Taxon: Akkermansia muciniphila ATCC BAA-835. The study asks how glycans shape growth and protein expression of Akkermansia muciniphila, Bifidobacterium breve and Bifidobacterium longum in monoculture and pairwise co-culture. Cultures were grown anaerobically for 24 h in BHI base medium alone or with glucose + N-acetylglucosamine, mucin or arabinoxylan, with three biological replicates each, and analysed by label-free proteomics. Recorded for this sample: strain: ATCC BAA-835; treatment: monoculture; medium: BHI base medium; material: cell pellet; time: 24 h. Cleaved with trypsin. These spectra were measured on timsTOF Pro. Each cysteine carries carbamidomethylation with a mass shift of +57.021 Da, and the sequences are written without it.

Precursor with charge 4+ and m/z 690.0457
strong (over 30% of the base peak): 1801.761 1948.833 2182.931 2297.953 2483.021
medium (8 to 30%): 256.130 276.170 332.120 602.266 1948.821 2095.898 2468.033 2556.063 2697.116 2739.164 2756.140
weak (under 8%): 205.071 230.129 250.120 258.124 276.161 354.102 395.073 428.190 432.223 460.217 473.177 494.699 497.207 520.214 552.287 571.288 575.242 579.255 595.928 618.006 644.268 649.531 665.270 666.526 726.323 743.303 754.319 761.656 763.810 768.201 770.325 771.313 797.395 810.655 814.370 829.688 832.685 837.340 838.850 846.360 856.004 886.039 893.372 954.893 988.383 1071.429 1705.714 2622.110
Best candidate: TTAWDSFFPYGRPQDCGNHEDTR (0.90)
PTMs: only the fixed ones | Calculated mass: 2756.1674 Da | Explained intensity: 52% | Bonds covered: 8 of 22 | Protein match: beta-galactosidase (Amuc_0824, B2UQC2) | Location: 988-1010 | Measured neutral mass: 2756.154 Da | Residues whose order the peaks leave open: T2-W4, P9-D15, C16-D21, T22-R23
Ion assignments: int. AW-CO at 230.129, b(3)-H2O at 256.130, int. AW at 258.124, y(2) at 276.170, a(4) at 432.223, b(4) at 460.217, y(8)(2+) at 494.699, b(5) at 575.242, b(6)-H2O at 644.268, y(6)-NH3 at 754.319, y(22)(3+) at 886.039, y(8) at 988.383, y(15) at 1801.761, y(16) at 1948.833, y(17) at 2095.898, y(18) at 2182.931, y(19) at 2297.953